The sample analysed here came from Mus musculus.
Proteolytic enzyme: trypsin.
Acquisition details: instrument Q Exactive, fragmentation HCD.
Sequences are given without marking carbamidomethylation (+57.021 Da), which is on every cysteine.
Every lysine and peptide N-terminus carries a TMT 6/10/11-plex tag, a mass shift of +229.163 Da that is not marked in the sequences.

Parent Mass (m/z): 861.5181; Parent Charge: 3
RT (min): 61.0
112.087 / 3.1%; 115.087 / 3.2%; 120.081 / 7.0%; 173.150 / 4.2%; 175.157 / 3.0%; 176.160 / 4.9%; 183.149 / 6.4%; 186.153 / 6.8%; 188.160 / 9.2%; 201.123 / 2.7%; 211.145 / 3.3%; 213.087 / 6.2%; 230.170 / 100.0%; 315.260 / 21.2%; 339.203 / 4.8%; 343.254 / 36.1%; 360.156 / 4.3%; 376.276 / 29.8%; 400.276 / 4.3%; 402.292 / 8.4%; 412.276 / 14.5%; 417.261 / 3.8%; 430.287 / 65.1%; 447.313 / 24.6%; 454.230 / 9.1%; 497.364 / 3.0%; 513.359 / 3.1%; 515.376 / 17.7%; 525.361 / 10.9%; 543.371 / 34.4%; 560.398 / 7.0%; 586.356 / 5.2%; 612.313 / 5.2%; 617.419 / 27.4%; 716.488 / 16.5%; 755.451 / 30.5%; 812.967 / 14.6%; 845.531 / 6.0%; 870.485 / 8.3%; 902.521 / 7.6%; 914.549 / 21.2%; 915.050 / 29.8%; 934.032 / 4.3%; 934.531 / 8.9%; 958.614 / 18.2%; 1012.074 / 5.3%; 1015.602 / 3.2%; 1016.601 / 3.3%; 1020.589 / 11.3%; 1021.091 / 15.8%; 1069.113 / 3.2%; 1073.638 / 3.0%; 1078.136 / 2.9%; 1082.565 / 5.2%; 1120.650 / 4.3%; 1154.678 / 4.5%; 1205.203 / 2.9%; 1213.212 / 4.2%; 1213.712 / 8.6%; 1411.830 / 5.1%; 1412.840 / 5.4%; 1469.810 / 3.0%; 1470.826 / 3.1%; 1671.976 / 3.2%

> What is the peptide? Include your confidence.
LSIPDFLRPLQDLEVGLAK, 99%

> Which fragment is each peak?
376.276 = y1+, 447.313 = y2+, 560.398 = y3+, 617.419 = y4+, 716.488 = y5+, 845.531 = y6+, 958.614 = y7+, 1073.638 = y8+, 1411.830 = y11+, 914.549 = y14++, 1020.589 = y16++, 1120.650 = y18++, 343.254 = b1+, 430.287 = b2+, 543.371 = b3+, 755.451 = b5+, 902.521 = b6+, 1015.602 = b7+, 586.356 = b8++, 812.967 = b12++, 934.032 = b14++, 1012.074 = b16++, 412.276 = b2-H2O+, 525.361 = b3-H2O+, 1154.678 = b8-NH3+, 315.260 = a1+, 402.292 = a2+, 515.376 = a3+, 183.149 = internal IP-CO, 201.123 = internal SI, 211.145 = internal IP, 213.087 = internal PD, 339.203 = internal PLQ, 360.156 = internal PDF, 417.261 = internal FLR, 454.230 = internal PLQD, 112.087 = immonium R-NH3, 120.081 = immonium F, 230.170 = intact tag, 915.050 = y14++ 13C, 934.531 = b14++ 13C, 1016.601 = b7+ 13C, 1021.091 = y16++ 13C, 1412.840 = y11+ 13C

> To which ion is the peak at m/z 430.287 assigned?
The signal at m/z 430.287 is annotated b2+: the first 2 residues (LS), charge 1+.

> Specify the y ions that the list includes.
y1, y2, y3, y4, y5, y6, y7, y8, y11, y14, y16 and y18.